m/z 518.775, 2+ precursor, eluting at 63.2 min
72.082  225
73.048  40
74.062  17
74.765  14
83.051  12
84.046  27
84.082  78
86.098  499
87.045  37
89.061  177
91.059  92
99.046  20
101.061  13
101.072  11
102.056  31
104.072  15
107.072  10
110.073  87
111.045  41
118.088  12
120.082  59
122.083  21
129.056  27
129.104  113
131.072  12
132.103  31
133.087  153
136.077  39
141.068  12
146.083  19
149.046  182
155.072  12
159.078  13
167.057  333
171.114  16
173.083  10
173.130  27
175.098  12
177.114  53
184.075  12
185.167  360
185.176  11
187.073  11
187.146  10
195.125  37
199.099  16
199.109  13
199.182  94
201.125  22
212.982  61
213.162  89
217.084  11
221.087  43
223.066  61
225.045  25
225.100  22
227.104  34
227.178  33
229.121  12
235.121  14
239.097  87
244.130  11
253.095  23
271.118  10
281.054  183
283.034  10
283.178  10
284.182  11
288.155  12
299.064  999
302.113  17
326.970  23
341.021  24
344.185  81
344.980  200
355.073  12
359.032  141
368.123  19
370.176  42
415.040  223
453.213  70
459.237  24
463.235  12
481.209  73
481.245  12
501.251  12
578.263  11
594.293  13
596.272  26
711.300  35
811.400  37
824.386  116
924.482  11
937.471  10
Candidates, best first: {"VIIDDHPEV": "confident"}
Explained intensity: 28%
Bond coverage: 7 of 8
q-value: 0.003
Protein match: Protein PRRC2C (PRRC2C, Q9Y520)
Location: 1658-1666
Organism: Homo sapiens
Neutral mass: 1035.535 Da
Residues whose order the peaks leave open: P7-E8
Peak annotations: immonium V (72.082); immonium E-18 (84.046); immonium L/I (86.098); immonium E (102.056); immonium H (110.073); y1 (118.088); a2 (185.167); b2 (213.162); y2-18 (229.121); y3 (344.185); int DDH (368.123); y4-18 (463.235); int IDDH (481.209); y4 (481.245); y5-18 (578.263); y5 (596.272); y6 (711.300); y7 (824.386); y8 (937.471)

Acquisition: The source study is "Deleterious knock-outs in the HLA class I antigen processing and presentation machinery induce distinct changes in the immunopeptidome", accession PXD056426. The sample is from Homo sapiens. Conditions of this sample: strain: HAP1; material: cultured cells; extract: HLA class I immunopeptides (W6/32 immunoprecipitation). The spectra come from peptides that were not subjected to protease digestion. Peptides were fragmented with HCD and the spectra were recorded on Q Exactive HF.